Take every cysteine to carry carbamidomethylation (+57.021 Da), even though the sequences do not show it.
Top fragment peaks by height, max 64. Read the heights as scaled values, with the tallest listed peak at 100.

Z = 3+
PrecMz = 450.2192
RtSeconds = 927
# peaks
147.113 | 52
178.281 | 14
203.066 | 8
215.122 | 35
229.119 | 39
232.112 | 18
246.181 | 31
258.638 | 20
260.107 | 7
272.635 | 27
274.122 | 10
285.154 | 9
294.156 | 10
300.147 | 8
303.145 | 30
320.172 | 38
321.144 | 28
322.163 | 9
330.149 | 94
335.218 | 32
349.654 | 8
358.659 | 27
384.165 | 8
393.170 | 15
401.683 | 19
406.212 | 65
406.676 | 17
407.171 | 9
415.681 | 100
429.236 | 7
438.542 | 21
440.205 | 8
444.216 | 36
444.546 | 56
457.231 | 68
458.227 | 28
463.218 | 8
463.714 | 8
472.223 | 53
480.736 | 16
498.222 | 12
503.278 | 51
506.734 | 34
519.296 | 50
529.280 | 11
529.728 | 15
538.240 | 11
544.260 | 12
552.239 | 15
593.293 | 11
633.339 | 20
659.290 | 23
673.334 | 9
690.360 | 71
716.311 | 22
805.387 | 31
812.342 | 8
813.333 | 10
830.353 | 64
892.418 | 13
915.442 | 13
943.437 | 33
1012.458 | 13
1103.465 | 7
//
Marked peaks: 147.11: y1 +K; 246.18: y2 +V; 406.21: y3 +C; 519.30: y4 +L; 633.34: y5 +N; 690.36: y6 +G; 805.39: y7 +D; 892.42: y8 +S; 593.29: y10 2+ +RH; 320.17: b2 +YR; 457.23: b3 +H; 229.12: b3 2+; 544.26: b4 +S; 272.64: b4 2+; 659.29: b5 +D; 330.15: b5 2+; 716.31: b6 +G; 358.66: b6 2+; 830.35: b7 +N; 415.68: b7 2+; 943.44: b8 +L; 472.22: b8 2+; 1103.47: b9 +C; 552.24: b9 2+; 673.33: y6-NH3; 1012.46: y9-NH3; 506.73: y9-NH3 2+; 303.15: b2-NH3; 440.21: b3-NH3; 321.14: b5-H2O 2+; 349.65: b6-H2O 2+; 812.34: b7-H2O; 813.33: b7-NH3; 406.68: b7-H2O 2+; 407.17: b7-NH3 2+; 463.22: b8-H2O 2+; 463.71: b8-NH3 2+; 429.24: a3; 915.44: a8; 444.22: parent-H2O 3+; 444.55: parent-NH3 3+; 203.07: int SD; 232.11: int CV-CO; 260.11: int CV; 274.12: int LC; 285.15: int GNL
Match: YRHSDGNLCVK
Estimated probability: 99%
Runners-up: none in contention
Modifications: only the fixed ones | Elemental formula: C56H89N19O18S | Monoisotopic mass: 1347.6354 Da | Precursor mass error: +0.3 ppm | Matched intensity: 80% | Backbone bonds with an ion: 10 of 10 | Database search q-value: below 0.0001 | Protein match: Signal recognition particle 9 kDa protein (SRP9, P49458) | Taxon: Homo sapiens | Neutral mass: 1347.636 Da | Residues whose order the peaks leave open: none

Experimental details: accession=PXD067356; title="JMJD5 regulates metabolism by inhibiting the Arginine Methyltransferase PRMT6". The study covers Homo sapiens and Mus musculus. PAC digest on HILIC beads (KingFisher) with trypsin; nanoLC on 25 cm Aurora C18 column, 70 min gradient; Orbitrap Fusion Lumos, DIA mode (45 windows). Sample conditions: genotype: JMJD5 catalytically dead mutant. The proteins were cleaved with trypsin. Tandem mass spectra were obtained on Orbitrap Fusion Lumos by means of HCD fragmentation.